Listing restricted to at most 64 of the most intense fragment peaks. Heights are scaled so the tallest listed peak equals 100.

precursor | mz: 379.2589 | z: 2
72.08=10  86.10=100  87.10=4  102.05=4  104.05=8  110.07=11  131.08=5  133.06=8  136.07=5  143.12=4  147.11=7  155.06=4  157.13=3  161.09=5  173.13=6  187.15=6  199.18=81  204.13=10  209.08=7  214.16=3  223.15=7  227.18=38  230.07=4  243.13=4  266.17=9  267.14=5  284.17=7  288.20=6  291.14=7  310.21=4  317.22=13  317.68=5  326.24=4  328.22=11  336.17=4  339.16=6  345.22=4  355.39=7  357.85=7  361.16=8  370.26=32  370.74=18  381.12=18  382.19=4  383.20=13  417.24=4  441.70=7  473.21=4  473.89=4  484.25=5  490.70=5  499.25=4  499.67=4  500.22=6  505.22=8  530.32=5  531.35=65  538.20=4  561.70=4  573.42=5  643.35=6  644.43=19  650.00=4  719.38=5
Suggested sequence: LLTILGK (confidence 0.95)
Mods: none
Calculated mass: 756.5109 Da
Observed mass: 756.503 Da
Fragment ions: 86.10 = Imm-L/I, 87.10 = Imm-L/I iso1, 147.11 = y1, 199.18 = a2, 204.13 = y2, 227.18 = b2, 266.17 = y5++, 310.21 = b3-H2O, 317.22 = y3, 328.22 = b3, 370.26 = p-H2O++, 531.35 = y5, 644.43 = y6

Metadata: Organism(s): Pseudomonas putida KT2440. The sample: strain: KT2440; material: cell pellet; time: 10 hours. Protease used: trypsin. Recorded on 6550 iFunnel Q-TOF LC/MS.